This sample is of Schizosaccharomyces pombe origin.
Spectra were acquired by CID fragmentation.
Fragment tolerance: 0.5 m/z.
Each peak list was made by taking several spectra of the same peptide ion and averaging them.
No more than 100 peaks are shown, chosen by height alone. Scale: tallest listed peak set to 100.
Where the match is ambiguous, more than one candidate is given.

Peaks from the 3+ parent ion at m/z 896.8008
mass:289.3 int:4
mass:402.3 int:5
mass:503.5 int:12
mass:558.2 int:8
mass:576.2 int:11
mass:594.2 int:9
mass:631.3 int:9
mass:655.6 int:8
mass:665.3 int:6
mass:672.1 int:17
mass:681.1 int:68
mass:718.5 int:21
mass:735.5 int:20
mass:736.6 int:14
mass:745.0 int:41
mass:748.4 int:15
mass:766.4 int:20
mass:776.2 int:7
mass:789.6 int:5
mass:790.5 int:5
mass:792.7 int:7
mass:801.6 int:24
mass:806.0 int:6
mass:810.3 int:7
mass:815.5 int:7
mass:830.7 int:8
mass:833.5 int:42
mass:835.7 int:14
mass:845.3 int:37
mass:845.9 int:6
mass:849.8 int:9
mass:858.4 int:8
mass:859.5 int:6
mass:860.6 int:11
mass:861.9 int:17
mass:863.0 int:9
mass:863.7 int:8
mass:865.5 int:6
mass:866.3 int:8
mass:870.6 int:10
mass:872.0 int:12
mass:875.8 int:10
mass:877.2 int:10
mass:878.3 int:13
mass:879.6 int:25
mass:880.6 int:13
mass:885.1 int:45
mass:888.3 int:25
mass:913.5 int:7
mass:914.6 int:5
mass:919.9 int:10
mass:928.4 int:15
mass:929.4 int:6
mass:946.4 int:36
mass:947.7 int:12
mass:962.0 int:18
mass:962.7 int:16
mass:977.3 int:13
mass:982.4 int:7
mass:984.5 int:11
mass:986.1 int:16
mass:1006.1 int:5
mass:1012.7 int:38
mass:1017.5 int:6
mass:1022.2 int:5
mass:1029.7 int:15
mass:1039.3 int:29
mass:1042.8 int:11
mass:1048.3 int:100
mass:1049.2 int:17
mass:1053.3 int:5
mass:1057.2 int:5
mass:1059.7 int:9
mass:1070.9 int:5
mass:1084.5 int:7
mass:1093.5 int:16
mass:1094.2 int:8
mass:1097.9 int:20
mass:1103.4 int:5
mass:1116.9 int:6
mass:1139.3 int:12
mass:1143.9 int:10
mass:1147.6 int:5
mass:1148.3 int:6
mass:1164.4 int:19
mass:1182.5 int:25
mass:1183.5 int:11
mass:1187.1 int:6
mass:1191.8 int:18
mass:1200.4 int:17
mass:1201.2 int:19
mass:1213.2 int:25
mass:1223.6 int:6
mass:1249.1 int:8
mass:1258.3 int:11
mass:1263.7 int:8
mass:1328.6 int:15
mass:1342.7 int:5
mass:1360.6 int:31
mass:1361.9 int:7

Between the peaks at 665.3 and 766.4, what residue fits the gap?
A residue mass of 101.0, that of threonine (T), matches the observed gap of 101.1.

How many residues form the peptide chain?
It has 24 residues.

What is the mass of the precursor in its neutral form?
Applying (m/z − 1.00728) × 3 yields 2687.381 Da.

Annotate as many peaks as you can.
y2 (289.3), y3 (402.3), y4 (503.5), y5 (631.3), y6 (718.5), y7 (833.5), y8 (946.4), y9 (1059.7), y11 (1263.7), y12 (1360.6), y12++ (681.1), y13++ (745.0), y14++ (801.6), y15++ (845.3), y17++ (962.0), y18++ (1012.7), y19++ (1048.3), y20++ (1097.9), y21++ (1148.3), b5 (594.2), b6 (665.3), b7 (766.4), b8 (913.5), b12 (1328.6), b16++ (872.0), b18++ (986.1), b19++ (1029.7), b20++ (1093.5), y12-H2O (1342.7), b5-H2O (576.2), b7-H2O (748.4), b9-H2O (982.4), b11-H2O (1182.5), b22-H2O++ (1191.8), b17++ or y8-H2O (928.4), b11 or b22++ (1200.4), b8 13C (914.6), b11-H2O 13C (1183.5)

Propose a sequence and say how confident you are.
YTETVATFSSLKPFGILDSQTINR
How sure: 99%

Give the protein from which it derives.
Pentatricopeptide repeat-containing protein 8, mitochondrial (ppr8, O94615), residues 73 to 96.